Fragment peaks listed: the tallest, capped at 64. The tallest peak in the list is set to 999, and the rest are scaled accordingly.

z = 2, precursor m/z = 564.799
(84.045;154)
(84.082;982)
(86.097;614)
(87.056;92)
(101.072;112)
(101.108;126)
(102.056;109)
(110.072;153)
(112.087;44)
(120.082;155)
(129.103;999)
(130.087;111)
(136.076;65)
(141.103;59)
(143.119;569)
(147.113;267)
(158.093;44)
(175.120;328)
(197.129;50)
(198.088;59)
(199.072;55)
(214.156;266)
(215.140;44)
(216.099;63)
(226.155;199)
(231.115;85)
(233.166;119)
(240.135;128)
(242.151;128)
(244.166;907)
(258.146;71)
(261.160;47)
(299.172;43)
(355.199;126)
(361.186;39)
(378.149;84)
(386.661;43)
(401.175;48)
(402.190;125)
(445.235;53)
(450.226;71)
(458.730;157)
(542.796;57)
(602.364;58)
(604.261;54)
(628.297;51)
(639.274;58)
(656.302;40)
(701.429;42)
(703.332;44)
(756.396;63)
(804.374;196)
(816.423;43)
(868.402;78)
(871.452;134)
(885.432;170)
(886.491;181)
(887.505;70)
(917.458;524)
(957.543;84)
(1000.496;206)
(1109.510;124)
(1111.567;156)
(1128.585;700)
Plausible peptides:
  KEEQQLEPK (prob. 0.99)
Formula: C48H81N13O18
Calculated mass: 1127.5823 Da
Share of listed intensity explained: 50%
Bonds covered: 5 of 8
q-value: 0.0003
Protein match: Stromal membrane-associated protein 1 (Smap1, Q91VZ6)
Protein positions: 169-177
Organism: Mus musculus
Neutral mass: 1127.583 Da
Residues whose order the peaks leave open: E3-L6
Peak identities:
| m/z | ion |
|---|---|
| 84.045 | imm E-H2O |
| 84.082 | imm K-NH3 |
| 86.097 | imm L/I |
| 101.072 | imm Q |
| 101.108 | a1 |
| 102.056 | imm E |
| 129.103 | y1-H2O |
| 130.087 | y1-NH3 |
| 147.113 | y1 |
| 226.155 | y2-H2O |
| 240.135 | b2-H2O |
| 244.166 | y2 |
| 258.146 | b2 |
| 355.199 | y3-H2O |
| 756.396 | b6 |
| 868.402 | b7-NH3 |
| 871.452 | y7 |
| 885.432 | b7 |
| 1000.496 | y8 |

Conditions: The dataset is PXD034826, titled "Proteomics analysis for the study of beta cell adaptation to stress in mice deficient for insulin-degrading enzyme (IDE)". Sampled organism(s): Mus musculus. Experimental condition: strain: NOD; material: pancreatic islets. Protein cleavage by trypsin. Mass spectrometer used: timsTOF. Charge deconvolution was applied to those fragments whose charge was readable.